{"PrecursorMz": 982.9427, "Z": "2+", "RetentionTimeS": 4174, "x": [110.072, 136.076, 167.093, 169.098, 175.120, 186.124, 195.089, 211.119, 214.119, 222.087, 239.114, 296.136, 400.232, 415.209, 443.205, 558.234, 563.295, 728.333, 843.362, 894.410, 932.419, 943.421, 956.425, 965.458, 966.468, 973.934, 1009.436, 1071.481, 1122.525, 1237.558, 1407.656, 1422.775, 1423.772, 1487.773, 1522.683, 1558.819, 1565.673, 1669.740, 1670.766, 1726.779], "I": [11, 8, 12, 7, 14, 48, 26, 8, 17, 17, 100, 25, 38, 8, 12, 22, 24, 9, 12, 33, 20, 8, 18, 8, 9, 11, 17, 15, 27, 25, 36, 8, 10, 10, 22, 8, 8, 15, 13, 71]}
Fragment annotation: {"b2": 239.114, "y15": 1726.779, "y12": 1407.656, "y7": 894.410, "y9": 1122.525, "HG internal": 195.089, "b3": 296.136, "y10": 1237.558, "y13": 1522.683, "b5": 558.234, "y16^2+": 932.419, "y8": 1009.436, "y14": 1669.740, "b10": 1071.481, "y1": 175.120, "b8": 843.362, "b4": 443.205, "HG-CO internal": 167.093, "imm(H)": 110.072, "precursor-H2O^2+": 973.934, "b7": 728.333, "a2": 211.119, "imm(Y)": 136.076, "a4": 415.209}
Call: THGFDGLDLDWEYPGSR
Confidence in the match: almost certain, 99%
Formula: C88H121N23O29
Theoretical neutral mass: 1963.8701 Da
Matched intensity: 69%
Bond coverage: 10 of 16
Neutral mass: 1963.871 Da

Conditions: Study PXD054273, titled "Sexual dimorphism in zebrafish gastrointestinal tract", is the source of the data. This sample is of Danio rerio origin. Label-free proteomics of the zebrafish gastrointestinal tract to identify proteins underlying sexual dimorphism in digestion, absorption and drug metabolism. The digest was prepared with trypsin. These are HCD spectra acquired on Q Exactive HF.